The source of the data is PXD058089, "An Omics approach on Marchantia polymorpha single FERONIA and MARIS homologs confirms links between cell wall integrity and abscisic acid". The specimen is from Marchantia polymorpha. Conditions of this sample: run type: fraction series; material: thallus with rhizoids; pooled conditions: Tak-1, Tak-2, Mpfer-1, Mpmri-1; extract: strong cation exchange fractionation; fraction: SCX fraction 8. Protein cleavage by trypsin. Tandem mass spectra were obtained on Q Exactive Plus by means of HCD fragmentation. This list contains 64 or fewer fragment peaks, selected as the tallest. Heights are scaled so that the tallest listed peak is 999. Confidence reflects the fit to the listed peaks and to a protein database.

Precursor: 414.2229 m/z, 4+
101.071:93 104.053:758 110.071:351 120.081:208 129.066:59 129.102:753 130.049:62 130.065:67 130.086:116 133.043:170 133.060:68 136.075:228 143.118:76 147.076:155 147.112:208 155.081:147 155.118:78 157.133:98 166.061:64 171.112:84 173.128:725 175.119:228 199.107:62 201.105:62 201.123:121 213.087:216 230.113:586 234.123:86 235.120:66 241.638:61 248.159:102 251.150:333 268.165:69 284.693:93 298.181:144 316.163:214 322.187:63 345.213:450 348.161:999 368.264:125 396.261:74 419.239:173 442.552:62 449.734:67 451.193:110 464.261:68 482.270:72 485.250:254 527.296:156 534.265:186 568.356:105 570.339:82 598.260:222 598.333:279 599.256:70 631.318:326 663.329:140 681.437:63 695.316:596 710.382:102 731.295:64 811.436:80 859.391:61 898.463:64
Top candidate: TVKPGIC(cam)STDIHPTK 99%
Mods: carbamidomethylation on C7
Chemical formula: C71H120N20O23S
Calculated monoisotopic mass: 1652.8556 Da
Mass error: +4.2 ppm
Bonds covered: 10 of 14
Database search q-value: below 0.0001
Observed mass: 1652.862 Da
Fragment matches: y1 147.112, y2 248.159, y3 345.213, y4 482.270, y4 2+ 241.638, y5 2+ 298.181, y6 710.382, y7 811.436, y8 898.463, y8 2+ 449.734, y12 2+ 663.329, y12 3+ 442.552, y13 3+ 485.250, b2 201.123, y1-H2O 129.102, y1-NH3 130.086, y4-H2O 464.261, a2 173.128, int(PGI) 268.165, int(KPGI) 396.261, imm. H 110.071, imm. C(cam) 133.043